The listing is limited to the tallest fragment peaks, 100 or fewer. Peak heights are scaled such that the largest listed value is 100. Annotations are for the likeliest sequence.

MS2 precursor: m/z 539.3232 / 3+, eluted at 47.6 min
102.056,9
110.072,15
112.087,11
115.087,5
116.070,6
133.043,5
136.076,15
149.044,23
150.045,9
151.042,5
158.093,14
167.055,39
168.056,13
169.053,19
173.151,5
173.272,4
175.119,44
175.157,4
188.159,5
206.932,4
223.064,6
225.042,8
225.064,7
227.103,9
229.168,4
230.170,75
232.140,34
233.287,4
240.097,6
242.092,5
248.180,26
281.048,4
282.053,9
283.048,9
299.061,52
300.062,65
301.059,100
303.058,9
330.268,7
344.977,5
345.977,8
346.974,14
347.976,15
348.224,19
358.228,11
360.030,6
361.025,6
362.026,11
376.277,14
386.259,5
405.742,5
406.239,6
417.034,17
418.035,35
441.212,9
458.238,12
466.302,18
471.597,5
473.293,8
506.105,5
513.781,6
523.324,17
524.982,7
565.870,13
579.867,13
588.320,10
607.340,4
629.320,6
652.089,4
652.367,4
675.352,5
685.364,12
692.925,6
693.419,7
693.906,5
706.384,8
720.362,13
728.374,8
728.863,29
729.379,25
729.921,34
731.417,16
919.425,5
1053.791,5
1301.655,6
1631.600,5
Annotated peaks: [(175.119, "y1"), (232.140, "y2"), (458.238, "y4"), (685.364, "y6"), (466.302, "b4++"), (523.324, "b5++"), (579.867, "b6++"), (158.093, "y1-NH3"), (441.212, "y4-NH3"), (102.056, "imm. E"), (112.087, "imm. R-NH3"), (230.170, "intact tag")]
Candidate peptides: {"TK[+229.1629]K[+229.1629]DNIPEGR": 0.75}

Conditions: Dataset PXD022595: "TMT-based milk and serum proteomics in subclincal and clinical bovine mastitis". The sample originates from Bos taurus. Recorded for this sample: material: serum. Proteins were proteolysed with trypsin. Run on Q Exactive.